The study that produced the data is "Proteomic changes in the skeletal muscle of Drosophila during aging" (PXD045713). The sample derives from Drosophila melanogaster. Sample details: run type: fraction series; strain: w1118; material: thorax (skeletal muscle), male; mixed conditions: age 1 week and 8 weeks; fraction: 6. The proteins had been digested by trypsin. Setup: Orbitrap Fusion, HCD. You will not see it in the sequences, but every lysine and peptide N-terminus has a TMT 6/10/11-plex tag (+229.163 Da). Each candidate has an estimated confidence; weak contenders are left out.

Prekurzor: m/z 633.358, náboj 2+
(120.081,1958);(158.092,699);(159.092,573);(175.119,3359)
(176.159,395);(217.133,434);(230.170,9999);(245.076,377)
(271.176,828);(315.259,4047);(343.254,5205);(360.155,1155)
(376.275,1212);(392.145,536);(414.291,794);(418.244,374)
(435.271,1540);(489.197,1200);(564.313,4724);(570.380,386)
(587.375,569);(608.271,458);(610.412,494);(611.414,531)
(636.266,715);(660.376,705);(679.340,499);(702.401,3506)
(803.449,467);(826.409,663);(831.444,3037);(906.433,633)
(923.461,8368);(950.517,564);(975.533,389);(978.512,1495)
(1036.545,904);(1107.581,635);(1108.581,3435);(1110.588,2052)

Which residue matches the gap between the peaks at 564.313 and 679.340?
The separation is 115.027, consistent with aspartate (D) at residue mass 115.027.

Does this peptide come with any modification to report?
No modifications to list.

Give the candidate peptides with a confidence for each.
  LPFDEFLR - 99%

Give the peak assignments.
175.119 y1; 435.271 y3; 564.313 y4; 679.340 y5; 826.409 y6; 923.461 y7; 343.254 b1; 587.375 b3; 702.401 b4; 831.444 b5; 978.512 b6; 158.092 y1-NH3; 271.176 y2-NH3; 418.244 y3-NH3; 906.433 y7-NH3; 315.259 a1; 803.449 a5; 950.517 a6; 245.076 int. DE; 360.155 int. PFD; 392.145 int. FDE; 489.197 int. PFDE; 636.266 int. PFDEF; 120.081 immonium F; 230.170 cleaved tag

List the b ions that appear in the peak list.
b1, b3, b4, b5 and b6.